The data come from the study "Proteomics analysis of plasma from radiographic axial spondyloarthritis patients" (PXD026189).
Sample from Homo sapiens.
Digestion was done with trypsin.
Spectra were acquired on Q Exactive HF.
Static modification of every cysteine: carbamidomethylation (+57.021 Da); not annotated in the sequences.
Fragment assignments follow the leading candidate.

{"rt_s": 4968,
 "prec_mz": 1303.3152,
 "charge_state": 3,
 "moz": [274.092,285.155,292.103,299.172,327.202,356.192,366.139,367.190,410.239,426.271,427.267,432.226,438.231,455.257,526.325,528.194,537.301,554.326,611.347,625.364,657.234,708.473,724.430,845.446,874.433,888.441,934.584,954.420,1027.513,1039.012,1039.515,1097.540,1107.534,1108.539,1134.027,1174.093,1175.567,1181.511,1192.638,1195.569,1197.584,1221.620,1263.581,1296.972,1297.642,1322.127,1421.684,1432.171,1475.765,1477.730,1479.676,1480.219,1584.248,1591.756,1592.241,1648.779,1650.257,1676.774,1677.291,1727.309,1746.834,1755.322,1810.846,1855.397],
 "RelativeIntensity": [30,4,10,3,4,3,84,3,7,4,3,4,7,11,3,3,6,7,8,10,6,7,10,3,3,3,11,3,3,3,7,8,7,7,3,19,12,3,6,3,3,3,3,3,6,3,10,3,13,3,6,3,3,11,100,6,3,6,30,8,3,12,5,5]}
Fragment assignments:
708.473: y(6)+
1192.638: y(10)+
1475.765: y(13)+
1039.012: y(18)++
1421.684: y(25)++
1592.241: y(28)++
1677.291: y(30)++
1755.322: y(32)++
455.257: b(5)+
554.326: b(6)+
611.347: b(7)+
724.430: b(8)+
1746.834: y(32)-NH3++
1810.846: y(33)-NH3++
438.231: b(5)-NH3+
537.301: b(6)-NH3+
1296.972: parent-H2O+++
285.155: internal QGV
299.172: internal VAQ
327.202: internal GVGI
356.192: internal VAQG
1039.515: y(18)++ iso1
Putative IDs: {"VVAQGVGIPEDSIFTMADRGECVPGEQ[Deamidated]EPEPILIPR isolated at M+1": "strong"}
Elemental formula: C170H272N44O57S2
Calculated mass: 3905.9179 Da
Share of listed intensity explained: 44%
Cleavages seen: 10 of 35
Taxon: Homo sapiens
Measured neutral mass: 3906.924 Da (M+1 peak)
Order not shown by the fragments: V1-Q4, P9-D11, S12-D18, R19-V23, P24-E26, Q27-E30, P31-R36